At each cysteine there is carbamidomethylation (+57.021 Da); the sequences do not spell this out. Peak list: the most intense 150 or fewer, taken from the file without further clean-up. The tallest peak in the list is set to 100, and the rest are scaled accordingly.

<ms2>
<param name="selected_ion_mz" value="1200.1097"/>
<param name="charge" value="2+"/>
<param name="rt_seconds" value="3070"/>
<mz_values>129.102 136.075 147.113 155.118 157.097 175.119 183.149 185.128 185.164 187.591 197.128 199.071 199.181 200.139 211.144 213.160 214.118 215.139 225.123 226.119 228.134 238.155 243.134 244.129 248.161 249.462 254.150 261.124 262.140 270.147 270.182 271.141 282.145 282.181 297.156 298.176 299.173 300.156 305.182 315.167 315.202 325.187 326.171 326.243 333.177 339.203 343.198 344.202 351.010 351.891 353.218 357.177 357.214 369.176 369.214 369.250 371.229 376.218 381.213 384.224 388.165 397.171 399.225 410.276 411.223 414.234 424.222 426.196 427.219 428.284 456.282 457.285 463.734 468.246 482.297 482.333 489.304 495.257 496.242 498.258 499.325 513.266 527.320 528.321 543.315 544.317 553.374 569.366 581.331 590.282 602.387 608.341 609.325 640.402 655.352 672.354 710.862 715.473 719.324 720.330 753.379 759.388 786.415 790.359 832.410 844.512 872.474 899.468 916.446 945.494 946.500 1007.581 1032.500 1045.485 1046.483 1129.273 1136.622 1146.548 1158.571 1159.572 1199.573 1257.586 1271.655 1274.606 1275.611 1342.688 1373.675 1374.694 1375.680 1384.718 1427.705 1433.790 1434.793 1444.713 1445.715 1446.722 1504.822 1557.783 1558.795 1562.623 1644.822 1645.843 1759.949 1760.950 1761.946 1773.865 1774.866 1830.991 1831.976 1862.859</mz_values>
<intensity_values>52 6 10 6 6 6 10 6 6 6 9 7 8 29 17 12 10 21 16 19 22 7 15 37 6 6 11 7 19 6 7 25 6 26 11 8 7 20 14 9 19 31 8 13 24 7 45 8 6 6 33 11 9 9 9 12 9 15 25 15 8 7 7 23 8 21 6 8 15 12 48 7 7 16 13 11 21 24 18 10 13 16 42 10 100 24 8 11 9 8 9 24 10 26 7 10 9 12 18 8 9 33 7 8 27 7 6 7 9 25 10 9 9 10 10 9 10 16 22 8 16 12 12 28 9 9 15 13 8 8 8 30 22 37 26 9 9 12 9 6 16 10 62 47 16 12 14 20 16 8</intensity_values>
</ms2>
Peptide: EIGVNLESLAVQNCISEPLAKD
Reliability: almost certain
Peptide ends: one end was not made by the enzyme
Residues the ladder does not order: E1-I2, P18-L19, K21-D22
Fragment assignments:
543.315	y5
1444.713	y13
244.129	y2-H2O
759.388	y7
1274.606	y11
1445.715	y13 iso1
282.181	PLA internal
381.213	b4-H2O
271.141	GVN internal
495.257	b5-H2O
333.177	y3
544.317	y5 iso1
608.341	b6-H2O
410.276	PLAK internal
215.139	a2
300.156	b3
262.140	y2
496.242	b5-NH3
225.123	b2-H2O
1644.822	y15
1146.548	y10
513.266	b5
1373.675	y12
243.134	b2
427.219	ISEP internal
384.224	IGVN internal
1774.866	y16 iso1
1257.586	y11-NH3
1557.783	y14
1773.865	y16
357.177	NLE internal
672.354	y6
609.325	b6-NH3
1446.722	y13 iso2
315.167	y3-H2O
1275.611	y11 iso1
371.229	a4
1558.795	y14 iso1
1032.500	y9
388.165	NCI internal
411.223	EPLA internal
299.173	AVQ internal
270.182	IGV internal
399.225	b4
282.145	b3-H2O
872.474	y8

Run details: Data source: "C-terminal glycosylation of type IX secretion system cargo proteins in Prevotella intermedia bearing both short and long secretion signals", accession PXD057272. Origin (species): Prevotella intermedia ATCC 25611 = DSM 20706. The proteins had been digested by trypsin. Source instrument: Orbitrap Fusion Lumos.